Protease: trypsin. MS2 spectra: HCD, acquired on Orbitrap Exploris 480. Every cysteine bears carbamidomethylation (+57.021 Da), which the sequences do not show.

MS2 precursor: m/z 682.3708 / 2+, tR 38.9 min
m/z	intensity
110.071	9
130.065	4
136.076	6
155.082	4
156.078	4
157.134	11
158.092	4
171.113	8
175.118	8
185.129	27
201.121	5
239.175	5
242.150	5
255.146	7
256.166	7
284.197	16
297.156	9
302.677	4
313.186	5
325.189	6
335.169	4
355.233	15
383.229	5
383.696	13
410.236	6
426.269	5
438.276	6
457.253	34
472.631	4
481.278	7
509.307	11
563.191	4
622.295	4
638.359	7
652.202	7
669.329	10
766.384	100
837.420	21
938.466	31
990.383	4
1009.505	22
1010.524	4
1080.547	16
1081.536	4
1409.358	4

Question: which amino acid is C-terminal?
That is arginine (R).

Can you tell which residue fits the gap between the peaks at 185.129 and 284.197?
The difference is 99.068, which corresponds to valine (V), residue mass 99.068.

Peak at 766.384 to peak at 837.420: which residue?
The step is 71.036; alanine (A) has residue mass 71.037 and matches it.

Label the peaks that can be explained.
157.134  a2
158.092  y1-NH3
171.113  AV internal
175.118  y1
185.129  b2
242.150  AVA internal
284.197  b3
313.186  AVAA internal
355.233  b4
383.696  y7++
426.269  b5
457.253  y4
509.307  b6-H2O
669.329  y6
766.384  y7
837.420  y8
938.466  y9
1009.505  y10
1080.547  y11

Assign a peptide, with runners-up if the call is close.
LAVAATAPPDAPNR, 99%